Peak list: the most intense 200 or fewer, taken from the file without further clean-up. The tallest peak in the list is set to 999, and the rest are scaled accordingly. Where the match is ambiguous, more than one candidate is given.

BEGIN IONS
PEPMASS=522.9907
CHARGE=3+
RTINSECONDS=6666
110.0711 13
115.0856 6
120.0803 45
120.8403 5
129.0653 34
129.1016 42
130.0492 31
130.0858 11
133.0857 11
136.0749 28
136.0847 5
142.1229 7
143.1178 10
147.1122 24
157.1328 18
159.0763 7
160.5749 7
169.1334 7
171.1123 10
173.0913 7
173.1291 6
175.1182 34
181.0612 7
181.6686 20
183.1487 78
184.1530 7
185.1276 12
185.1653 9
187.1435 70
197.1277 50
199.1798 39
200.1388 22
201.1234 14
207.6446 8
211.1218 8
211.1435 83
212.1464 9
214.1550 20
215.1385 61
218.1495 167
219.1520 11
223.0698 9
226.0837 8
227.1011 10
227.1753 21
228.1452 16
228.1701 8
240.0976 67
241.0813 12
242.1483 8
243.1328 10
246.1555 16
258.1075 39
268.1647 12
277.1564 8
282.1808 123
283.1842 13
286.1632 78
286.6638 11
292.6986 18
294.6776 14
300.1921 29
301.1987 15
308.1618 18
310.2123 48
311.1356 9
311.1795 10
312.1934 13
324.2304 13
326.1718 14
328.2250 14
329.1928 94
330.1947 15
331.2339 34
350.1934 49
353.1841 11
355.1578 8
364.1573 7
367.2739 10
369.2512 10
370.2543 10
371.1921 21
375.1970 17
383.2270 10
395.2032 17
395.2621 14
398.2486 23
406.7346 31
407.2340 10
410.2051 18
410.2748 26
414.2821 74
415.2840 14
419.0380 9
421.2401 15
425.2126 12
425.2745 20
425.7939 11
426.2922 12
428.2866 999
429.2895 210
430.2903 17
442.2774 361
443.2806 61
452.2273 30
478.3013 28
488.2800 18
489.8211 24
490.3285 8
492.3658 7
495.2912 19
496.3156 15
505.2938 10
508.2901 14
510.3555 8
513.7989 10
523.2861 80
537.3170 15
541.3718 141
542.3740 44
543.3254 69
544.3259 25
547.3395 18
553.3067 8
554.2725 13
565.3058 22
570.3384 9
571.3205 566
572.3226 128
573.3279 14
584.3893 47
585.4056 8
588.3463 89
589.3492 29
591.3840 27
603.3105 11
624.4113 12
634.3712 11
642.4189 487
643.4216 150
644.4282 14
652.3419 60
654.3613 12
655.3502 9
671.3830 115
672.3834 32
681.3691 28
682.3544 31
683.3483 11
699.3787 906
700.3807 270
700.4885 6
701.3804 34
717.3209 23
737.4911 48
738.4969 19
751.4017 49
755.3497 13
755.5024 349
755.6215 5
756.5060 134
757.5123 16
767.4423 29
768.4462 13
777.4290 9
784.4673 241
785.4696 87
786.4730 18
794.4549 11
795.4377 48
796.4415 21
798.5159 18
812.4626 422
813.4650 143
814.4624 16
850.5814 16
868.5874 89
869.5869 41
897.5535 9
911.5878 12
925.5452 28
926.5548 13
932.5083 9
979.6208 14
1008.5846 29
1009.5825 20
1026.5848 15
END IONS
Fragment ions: y1-H2O+ at 129.1016; y1-NH3+ at 130.0858; y1+ at 147.1122; int(LA-CO) at 157.1328; int(AT) at 173.0913; int(IP-CO) at 183.1487; int(IP-CO) isotope at 184.1530; int(LA) at 185.1276; int(TI-CO) at 187.1435; int(TI-H2O) at 197.1277; int(LL-CO) at 199.1798; y2-H2O+ at 200.1388; y2-NH3+ at 201.1234; b2-NH3+ at 211.1218; int(IP) at 211.1435; int(IP) isotope at 212.1464; int(QL-CO) at 214.1550; int(TI) at 215.1385; y2+ at 218.1495; y2+ isotope at 219.1520; int(LL) at 227.1753; b2+ at 228.1452; int(EQ-H2O) at 240.0976; int(QL) at 242.1483; int(IE) at 243.1328; int(EQ) at 258.1075; b5-H2O++ at 277.1564; int(PLA) at 282.1808; int(PLA) isotope at 283.1842; b5++ at 286.1632; b5++ isotope at 286.6638; int(LLT-H2O) at 310.2123; b3-H2O+ at 311.1795; int(TIP) at 312.1934; int(IPL) at 324.2304; int(LLT) at 328.2250; b3+ at 329.1928; b3+ isotope at 330.1947; y3+ at 331.2339; b6++ at 350.1934; int(IEQ-H2O) at 353.1841; y7-H2O++ at 369.2512; int(IEQ) at 371.1921; int(IPLA) at 395.2621; b7++ at 406.7346; b7++ isotope at 407.2340; y4-H2O+ at 410.2748; a4+ at 414.2821; a4+ isotope at 415.2840; int(LTIP) at 425.2745; y8-H2O++ at 425.7939; y8-H2O++ isotope at 426.2922; y4+ at 428.2866; y4+ isotope at 429.2895; y4+ 2nd isotope at 430.2903; b4+ at 442.2774; b4+ isotope at 443.2806; y9-H2O++ at 489.8211; b9++ at 513.7989; y5+ at 541.3718; y5+ isotope at 542.3740; a5+ at 543.3254; a5+ isotope at 544.3259; b5-H2O+ at 553.3067; b10++ at 570.3384; b5+ at 571.3205; b5+ isotope at 572.3226; b5+ 2nd isotope at 573.3279; y6-H2O+ at 624.4113; y6+ at 642.4189; y6+ isotope at 643.4216; y6+ 2nd isotope at 644.4282; a6+ at 671.3830; a6+ isotope at 672.3834; b6-H2O+ at 681.3691; b6-NH3+ at 682.3544; b6+ at 699.3787; b6+ isotope at 700.3807; b6+ 2nd isotope at 701.3804; y7-H2O+ at 737.4911; y7-H2O+ isotope at 738.4969; y7+ at 755.5024; y7+ isotope at 756.5060; y7+ 2nd isotope at 757.5123; a7+ at 784.4673; a7+ isotope at 785.4696; a7+ 2nd isotope at 786.4730; b7-H2O+ at 794.4549; b7-NH3+ at 795.4377; b7-NH3+ isotope at 796.4415; b7+ at 812.4626; b7+ isotope at 813.4650; b7+ 2nd isotope at 814.4624; y8-H2O+ at 850.5814; y8+ at 868.5874; y8+ isotope at 869.5869; a8+ at 897.5535; b8+ at 925.5452; b8+ isotope at 926.5548; y9-NH3+ at 979.6208; b9-H2O+ at 1008.5846; b9-H2O+ isotope at 1009.5825; b9+ at 1026.5848
Peptide matches:
- RATIEQLLTIPLAK | 0.99
PTMs: none; Backbone bonds with an ion: 12 of 13; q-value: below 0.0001; From protein: Malate synthase G (glcB, P9WK17); Organism: Mycobacterium tuberculosis; Measured neutral mass: 1565.950 Da; Stretches of unproven order: R1-A2

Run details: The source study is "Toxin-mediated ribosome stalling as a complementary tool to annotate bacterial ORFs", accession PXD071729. The analysed material came from Mycobacterium tuberculosis H37Rv. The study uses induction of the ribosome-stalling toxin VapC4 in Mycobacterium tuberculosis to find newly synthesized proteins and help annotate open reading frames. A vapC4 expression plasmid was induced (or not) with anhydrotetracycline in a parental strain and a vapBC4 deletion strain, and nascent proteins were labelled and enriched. Cultures induced with anhydrotetracycline 36 h, labelled with azidohomoalanine 12 h; newly synthesized proteins captured on alkyne click-chemistry resin, on-column trypsin digestion; label-free LC-MS/MS on Orbitrap Eclipse. Proteolysis: trypsin. Data were collected on Orbitrap Eclipse.